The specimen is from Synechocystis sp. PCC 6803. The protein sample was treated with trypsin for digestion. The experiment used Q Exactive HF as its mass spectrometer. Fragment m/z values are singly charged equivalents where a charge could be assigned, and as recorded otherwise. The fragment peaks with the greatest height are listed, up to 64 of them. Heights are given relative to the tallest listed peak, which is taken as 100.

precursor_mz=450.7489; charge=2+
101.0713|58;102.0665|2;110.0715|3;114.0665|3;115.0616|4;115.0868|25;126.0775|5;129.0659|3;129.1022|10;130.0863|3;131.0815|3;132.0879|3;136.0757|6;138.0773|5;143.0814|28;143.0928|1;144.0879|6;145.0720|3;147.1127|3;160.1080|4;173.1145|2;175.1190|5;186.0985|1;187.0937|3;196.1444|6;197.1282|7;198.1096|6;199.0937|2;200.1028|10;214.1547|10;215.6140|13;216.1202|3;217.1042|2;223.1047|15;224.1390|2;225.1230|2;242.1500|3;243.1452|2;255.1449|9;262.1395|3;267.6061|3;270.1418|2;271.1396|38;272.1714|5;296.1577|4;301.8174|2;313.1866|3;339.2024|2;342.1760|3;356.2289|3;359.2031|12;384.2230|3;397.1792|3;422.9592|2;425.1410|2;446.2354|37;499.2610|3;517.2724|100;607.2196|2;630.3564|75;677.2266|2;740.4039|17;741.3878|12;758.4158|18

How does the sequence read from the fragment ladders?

The precursor at m/z 450.7489 with charge 2+ has a neutral mass of 899.483 Da.

y series, reading in from the C-terminus, initial value water plus a proton (19.018):
y1 175.1190: +156.1012 = R
y2 272.1714: +97.0524 = P
y3 359.2031: +87.0317 = S
y4 446.2354: +87.0323 = S
y5 517.2724: +71.0370 = A
y6 630.3564: +113.0840 = L/I
y7 758.4158: +128.0594 = Q
Going from the last y ion to the whole peptide (MH+): 142.07 = a mass that would fit A + A

We read the b series from the N-terminus, starting from a proton (1.007):
b2 143.0814: +142.0741 = a mass that would fit A + A
b3 271.1396: +128.0582 = Q
b4 384.2230: +113.0834 = L/I

The steps fix {142.0741}QLASSPR, where a mass stands for residues that they leave open. L is written for L/I.

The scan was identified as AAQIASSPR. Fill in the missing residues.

AA accounts for the 142.0741 gap (calc. 142.074).
The peptide's calculated mass is 899.482 Da.

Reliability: high
Ion assignments:
175.12  y1
272.17  y2
359.20  y3
446.24  y4
517.27  y5
630.36  y6
758.42  y7
143.08  b2
271.14  b3
384.22  b4
255.14  y2-NH3
342.18  y3-NH3
499.26  y5-H2O
740.40  y7-H2O
741.39  y7-NH3
115.09  a2
243.15  a3
356.23  a4
200.10  int. AQ
214.15  int. QI-CO
242.15  int. QI
313.19  int. AQI
101.07  imm(Q)